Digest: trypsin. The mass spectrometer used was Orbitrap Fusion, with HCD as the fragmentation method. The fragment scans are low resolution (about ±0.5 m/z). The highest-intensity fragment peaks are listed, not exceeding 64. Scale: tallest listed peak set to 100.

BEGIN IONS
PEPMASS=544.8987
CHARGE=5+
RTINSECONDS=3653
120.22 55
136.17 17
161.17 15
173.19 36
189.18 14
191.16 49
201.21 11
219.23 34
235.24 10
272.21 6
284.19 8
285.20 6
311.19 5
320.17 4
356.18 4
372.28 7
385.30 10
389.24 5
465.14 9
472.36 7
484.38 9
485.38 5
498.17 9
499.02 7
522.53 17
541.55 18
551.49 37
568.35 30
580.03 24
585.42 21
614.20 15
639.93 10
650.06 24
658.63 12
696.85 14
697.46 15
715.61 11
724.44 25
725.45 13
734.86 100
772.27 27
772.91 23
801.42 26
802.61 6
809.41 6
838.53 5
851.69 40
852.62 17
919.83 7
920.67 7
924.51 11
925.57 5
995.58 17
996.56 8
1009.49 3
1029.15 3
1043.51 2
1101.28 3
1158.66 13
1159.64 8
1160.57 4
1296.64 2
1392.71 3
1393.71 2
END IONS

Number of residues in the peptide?
Peptide length = 25 residues.

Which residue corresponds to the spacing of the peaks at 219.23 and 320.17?
gap=100.94; residue=threonine (T); residue mass=101.05

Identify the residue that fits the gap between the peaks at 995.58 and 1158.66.
They sit 163.08 apart, and that matches tyrosine (Y) (residue mass 163.06).

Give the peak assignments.
120.22 = imm. F, 136.17 = imm. Y, 191.16 = a2, 201.21 = b2-18, 219.23 = b2, 320.17 = b3, 356.18 = y3-18, 389.24 = b4-18, 465.14 = y12^3, 541.55 = parent-18^5, 568.35 = y15^3, 580.03 = y10^2, 696.85 = y12^2, 715.61 = y19^3, 724.44 = y6, 725.45 = y6 M+1, 734.86 = y20^3, 772.27 = y21^3, 772.91 = b15-18^2, 801.42 = y22^3, 851.69 = y15^2, 919.83 = y16^2, 924.51 = y8, 925.57 = y8 M+1, 995.58 = y9, 996.56 = y9 M+1, 1029.15 = y18^2, 1101.28 = y20^2, 1158.66 = y10, 1159.64 = y10 M+1, 1392.71 = y12, 1393.71 = y12 M+1

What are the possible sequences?
FATSLGSAFHPVLPHYATVPRPLNK 99%